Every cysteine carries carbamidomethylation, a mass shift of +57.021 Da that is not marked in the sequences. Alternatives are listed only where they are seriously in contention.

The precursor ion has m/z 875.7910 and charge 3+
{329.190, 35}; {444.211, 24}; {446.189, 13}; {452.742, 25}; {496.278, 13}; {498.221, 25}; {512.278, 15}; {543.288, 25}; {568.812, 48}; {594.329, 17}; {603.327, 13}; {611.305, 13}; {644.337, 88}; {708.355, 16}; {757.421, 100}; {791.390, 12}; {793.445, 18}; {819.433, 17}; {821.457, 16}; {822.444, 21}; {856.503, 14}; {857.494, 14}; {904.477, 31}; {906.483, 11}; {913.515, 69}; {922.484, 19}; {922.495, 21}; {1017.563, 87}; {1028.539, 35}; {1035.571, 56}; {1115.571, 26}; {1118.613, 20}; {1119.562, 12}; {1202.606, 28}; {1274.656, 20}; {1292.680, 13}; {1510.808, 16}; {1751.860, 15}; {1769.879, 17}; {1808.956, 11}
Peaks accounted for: 329.190 y3 | 543.288 y5 | 644.337 y6 | 757.421 y7 | 856.503 y8 | 913.515 y9 | 1028.539 y10 | 1115.571 y11 | 1202.606 y12 | 496.278 b5 | 611.305 b6 | 708.355 b7 | 922.484 b9 | 1035.571 b10 | 1510.808 b15 | 1769.879 b18 | 904.477 b9-H2O | 1017.563 b10-H2O | 1118.613 b11-H2O | 1292.680 b13-H2O | 1751.860 b18-H2O | 498.221 internal PADVD
Sequence: IPADVDPLTITSSLSSDGVLTVN[Deamidated]GPR
Confidence: fairly high
Other candidates: n/a
Monoisotopic mass: 2624.3545 Da
Share of listed intensity explained: 70%
Bonds covered: 14 of 25
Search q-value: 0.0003
Organism: Homo sapiens
Residues whose order the peaks leave open: I1-V5, L8-T9, T11-L14, V22-N23, G24-R26

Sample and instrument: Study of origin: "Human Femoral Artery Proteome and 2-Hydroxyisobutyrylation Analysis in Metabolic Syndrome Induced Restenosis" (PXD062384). Species of origin: Homo sapiens. Proteins were cut into peptides with trypsin. Instrument: timsTOF Pro. Fragments with a clear isotope pattern were recalculated as singly charged ions.